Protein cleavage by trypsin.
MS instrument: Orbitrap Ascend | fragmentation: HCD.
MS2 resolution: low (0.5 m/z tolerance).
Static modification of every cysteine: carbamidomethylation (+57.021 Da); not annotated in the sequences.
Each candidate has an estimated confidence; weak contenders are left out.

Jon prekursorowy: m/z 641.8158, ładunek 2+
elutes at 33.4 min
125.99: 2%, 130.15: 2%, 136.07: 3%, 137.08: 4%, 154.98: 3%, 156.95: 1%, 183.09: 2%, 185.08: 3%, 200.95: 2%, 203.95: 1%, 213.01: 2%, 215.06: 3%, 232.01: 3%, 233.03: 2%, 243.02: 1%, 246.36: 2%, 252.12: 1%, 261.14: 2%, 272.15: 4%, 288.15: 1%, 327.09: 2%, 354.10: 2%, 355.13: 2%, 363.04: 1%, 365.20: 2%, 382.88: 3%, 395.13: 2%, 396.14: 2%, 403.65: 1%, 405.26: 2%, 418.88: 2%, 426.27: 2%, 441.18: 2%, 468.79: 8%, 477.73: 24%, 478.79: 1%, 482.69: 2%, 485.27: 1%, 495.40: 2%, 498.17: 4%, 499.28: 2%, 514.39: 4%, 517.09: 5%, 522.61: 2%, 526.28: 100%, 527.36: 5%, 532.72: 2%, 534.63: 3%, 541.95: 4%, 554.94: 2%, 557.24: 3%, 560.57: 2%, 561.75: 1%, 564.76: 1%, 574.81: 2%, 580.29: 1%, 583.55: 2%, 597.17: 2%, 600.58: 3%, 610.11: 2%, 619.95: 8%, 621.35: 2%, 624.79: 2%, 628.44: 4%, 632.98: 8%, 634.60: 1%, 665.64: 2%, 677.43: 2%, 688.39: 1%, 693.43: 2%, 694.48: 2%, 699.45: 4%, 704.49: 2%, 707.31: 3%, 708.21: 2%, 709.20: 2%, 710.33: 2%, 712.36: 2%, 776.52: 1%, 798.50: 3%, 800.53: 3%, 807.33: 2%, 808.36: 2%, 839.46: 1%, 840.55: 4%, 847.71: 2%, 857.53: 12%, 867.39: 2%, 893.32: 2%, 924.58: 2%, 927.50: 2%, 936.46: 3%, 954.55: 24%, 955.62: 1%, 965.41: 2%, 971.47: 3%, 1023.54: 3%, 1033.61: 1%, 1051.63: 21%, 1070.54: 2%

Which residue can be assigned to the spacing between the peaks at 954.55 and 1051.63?
A gap of 97.08 fits proline (P), residue mass 97.05.

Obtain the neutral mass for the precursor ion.
1281.617 Da; that is (m/z − 1.00728) times 2.

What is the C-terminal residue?
Arginine (R)

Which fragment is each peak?
y1 (185.08); y4 (557.24); y5 (628.44); y6 (699.45); y7 (800.53); y8 (857.53); y9 (954.55); y9^2 (477.73); y10 (1051.63); y10^2 (526.28); b2 (232.01); b4 (426.27); y8-NH3 (840.55); y9-H2O (936.46); a10 (971.47); parent-H2O^2 (632.98); y9+i (955.62)

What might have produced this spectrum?
ACPPGTAACLVR[Label:13C(6)15N(4)] - 0.99

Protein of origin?
Cation-independent mannose-6-phosphate receptor (IGF2R, P11717), residues 227 to 238.

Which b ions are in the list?
b2 and b4.

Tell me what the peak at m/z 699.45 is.
The ion y6 accounts for m/z 699.45: the last 6 residues (AACLVR), charge 1+.